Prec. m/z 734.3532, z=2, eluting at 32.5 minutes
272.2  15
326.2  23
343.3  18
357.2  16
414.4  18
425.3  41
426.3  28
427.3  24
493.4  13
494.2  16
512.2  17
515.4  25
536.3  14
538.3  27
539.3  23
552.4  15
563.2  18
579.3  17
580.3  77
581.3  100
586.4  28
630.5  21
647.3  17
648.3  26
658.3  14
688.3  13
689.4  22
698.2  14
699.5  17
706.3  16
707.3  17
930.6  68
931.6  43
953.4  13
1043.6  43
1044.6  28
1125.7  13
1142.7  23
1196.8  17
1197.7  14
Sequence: (fo)-HC(cam)VISQEATAAPR
Confidence in the match: high
Modified residues: formylation on the N-terminus and carbamidomethylation on C2
Monoisotopic mass: 1466.6936 Da
Mass error: -1.2 ppm
From protein: RNA 3'-terminal phosphate cyclase-like protein (TCDM_03424, V5DKG4)
Position in protein: 246-258
Taxon: Trypanosoma cruzi
Assigned peaks:
272.2  y2+
343.3  y3+
414.4  y4+
515.4  y5+
586.4  y6+
930.6  y9+
1043.6  y10+
1142.7  y11+
326.2  b2+
425.3  b3+
538.3  b4+
953.4  b8+
1196.8  b11+
1125.7  b10+ or y11-NH3+
931.6  y9+ 13C
1044.6  y10+ 13C
1197.7  b11+ 13C

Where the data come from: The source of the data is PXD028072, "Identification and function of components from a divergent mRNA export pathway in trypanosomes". The sample was taken from Trypanosoma cruzi Dm28c. The study looks for protein interactors of the mRNA export factors TcSub2 and TceIF4AIII in Trypanosoma cruzi, to find new parts of the trypanosome mRNA maturation and export machinery. Each bait purification is paired with a wild-type control purification. Experimental condition: strain: Dm28c; treatment: pull-down bait TceIF4AIII. Enzymatic digestion was performed using trypsin. Instrument for these spectra: LTQ Orbitrap XL ETD. Fragment m/z values are accurate only to about 0.5.